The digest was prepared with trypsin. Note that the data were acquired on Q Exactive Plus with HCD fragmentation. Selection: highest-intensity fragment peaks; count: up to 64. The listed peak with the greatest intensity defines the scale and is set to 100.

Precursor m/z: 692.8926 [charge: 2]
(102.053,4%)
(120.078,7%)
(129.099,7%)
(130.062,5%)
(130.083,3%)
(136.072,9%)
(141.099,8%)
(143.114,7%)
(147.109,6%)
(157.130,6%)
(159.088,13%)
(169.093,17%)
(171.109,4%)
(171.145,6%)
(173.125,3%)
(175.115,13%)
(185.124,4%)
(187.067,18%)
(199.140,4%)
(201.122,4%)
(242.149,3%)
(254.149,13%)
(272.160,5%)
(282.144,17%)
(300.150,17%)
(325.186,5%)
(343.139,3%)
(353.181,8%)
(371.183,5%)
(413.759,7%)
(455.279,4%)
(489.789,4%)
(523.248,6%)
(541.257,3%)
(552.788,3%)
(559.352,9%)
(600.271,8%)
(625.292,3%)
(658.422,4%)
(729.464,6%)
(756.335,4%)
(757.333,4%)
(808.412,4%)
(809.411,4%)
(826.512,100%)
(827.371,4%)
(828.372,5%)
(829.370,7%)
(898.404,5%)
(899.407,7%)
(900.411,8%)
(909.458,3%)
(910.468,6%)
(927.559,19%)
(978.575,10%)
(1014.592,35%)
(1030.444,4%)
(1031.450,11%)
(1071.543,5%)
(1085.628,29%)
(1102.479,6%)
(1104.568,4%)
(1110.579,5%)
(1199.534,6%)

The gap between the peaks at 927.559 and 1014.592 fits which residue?
The spacing comes out at 87.033. That corresponds to serine (S), residue mass 87.032.

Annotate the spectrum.
y5 (559.352) | y6 +V (658.422) | y7 +A (729.464) | y8 +P (826.512) | y8^2 (413.759) | y9 +T (927.559) | y10 +S (1014.592) | y11 +A (1085.628) | y9-H2O^2 (455.279) | b3-H2O (282.144) | b4-H2O (353.181) | b6-H2O (541.257) | b9-H2O (808.412) | a3 (272.160) | internal GIA (242.149)

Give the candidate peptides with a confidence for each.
{"EGIASTPAVSAIIR": 0.99}